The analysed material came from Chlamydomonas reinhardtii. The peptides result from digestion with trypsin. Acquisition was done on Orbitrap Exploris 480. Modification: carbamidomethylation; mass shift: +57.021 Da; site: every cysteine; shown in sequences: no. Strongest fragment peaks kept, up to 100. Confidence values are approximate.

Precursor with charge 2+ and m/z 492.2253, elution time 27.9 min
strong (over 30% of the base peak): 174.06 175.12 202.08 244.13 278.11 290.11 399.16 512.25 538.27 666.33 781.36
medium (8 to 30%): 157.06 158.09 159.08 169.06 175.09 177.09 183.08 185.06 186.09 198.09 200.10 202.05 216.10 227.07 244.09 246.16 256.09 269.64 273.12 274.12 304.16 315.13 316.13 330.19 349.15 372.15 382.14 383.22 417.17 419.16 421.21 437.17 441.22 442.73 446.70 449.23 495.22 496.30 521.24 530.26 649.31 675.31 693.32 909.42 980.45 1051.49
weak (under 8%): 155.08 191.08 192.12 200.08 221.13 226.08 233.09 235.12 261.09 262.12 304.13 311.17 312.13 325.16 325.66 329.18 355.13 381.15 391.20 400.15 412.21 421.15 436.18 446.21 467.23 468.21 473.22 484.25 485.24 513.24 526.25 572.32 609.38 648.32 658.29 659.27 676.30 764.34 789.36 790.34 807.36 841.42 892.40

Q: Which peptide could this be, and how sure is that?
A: SNNTIYNAS, 0.99

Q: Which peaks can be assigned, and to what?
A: y2-H2O+ = 159.08; y2+ = 177.09; b2-NH3+ = 185.06; b2+ = 202.08; y3-H2O+ = 273.12; internal NTI-H2O = 311.17; b3+ = 316.13; internal NTI = 329.18; internal YNA = 349.15; internal IYN = 391.20; b4-H2O+ = 399.16; b4-NH3+ = 400.15; b4+ = 417.17; y4-H2O+ = 436.18; y4-NH3+ = 437.17; b5-H2O+ = 512.25; b5-NH3+ = 513.24; b5+ = 530.26; b6-H2O+ = 675.31; b6-NH3+ = 676.30; b6+ = 693.32; b7-H2O+ = 789.36; b7-NH3+ = 790.34; b7+ = 807.36

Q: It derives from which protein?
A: Cytochrome f (petA, P23577), residues 197 to 205.

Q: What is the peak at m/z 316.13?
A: mz=316.13; ion=b3+; description=the first 3 residues (SNN), charge 1+